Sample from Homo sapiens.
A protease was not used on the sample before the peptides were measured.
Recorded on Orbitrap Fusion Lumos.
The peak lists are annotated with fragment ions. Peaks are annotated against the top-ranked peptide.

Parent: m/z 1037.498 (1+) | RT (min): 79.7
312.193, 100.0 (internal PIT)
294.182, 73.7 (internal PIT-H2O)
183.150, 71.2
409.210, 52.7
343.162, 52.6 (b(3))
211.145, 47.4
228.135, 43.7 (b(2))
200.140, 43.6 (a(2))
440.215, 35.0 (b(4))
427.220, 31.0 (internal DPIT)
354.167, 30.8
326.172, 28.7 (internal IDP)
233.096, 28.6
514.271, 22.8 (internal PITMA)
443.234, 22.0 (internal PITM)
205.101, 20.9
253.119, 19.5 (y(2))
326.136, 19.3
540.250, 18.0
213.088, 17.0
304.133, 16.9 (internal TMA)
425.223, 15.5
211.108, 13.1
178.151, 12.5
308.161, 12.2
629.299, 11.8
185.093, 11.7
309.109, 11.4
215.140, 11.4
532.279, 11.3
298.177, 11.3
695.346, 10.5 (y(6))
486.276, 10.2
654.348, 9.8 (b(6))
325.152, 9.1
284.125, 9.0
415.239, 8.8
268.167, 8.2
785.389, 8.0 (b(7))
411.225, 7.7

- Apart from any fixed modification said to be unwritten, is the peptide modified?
  No modifications to list.

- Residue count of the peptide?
  9 residues.

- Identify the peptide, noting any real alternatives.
  * NIDPITMAY (confidence 0.99)

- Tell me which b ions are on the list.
  b2, b3, b4, b6 and b7.